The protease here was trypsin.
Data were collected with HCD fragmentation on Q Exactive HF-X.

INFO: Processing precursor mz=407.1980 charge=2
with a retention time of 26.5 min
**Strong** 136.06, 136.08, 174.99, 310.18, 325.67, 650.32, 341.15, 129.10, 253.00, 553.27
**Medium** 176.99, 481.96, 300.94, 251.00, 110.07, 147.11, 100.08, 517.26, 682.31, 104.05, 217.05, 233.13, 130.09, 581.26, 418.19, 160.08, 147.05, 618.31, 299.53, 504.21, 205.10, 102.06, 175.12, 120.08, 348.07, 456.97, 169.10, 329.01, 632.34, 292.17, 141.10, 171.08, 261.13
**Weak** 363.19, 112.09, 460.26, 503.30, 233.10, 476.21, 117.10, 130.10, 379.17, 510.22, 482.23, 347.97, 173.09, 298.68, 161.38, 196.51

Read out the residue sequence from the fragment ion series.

Taking the precursor at m/z 407.1980 with its charge of 2+, we get a neutral mass of 812.381 Da.

The y-ion series, read from the C-terminus, with a start of 19.018 (water plus a proton):
y1 147.11: +128.09 = K
y2 310.18: +163.07 = Y
y4 482.23: +172.05 = possibly D + G
y5 553.27: +71.04 = A
y6 650.32: +97.05 = P
The last y ion falls 163.07 short of MH+, which corresponds to Y

b ladder as read from the N-terminus, with a proton (1.007) as the base:
b2 261.13: +260.12 = possibly L/I + M(+15.99), or P + Y
b ion 504.21: +243.08 = possibly D + Q, or E + N
Step from the last b ion to MH+ less water: 291.17 = possibly K + Y

The steps fix YPA<172.05>YK, where a mass stands for residues that they leave open.

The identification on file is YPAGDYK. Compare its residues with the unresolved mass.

Gap 172.05 -> GD (172.048)
Peptide mass: 812.370 Da (calculated).

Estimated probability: 0.98
Matched peaks: {"129.10": "y1-H2O", "130.09": "y1-NH3", "136.08": "immonium Y", "147.11": "y1", "233.13": "a2", "261.13": "b2", "310.18": "y2", "325.67": "y6^2", "341.15": "internal PAGD", "482.23": "y4", "504.21": "b5", "553.27": "y5", "650.32": "y6"}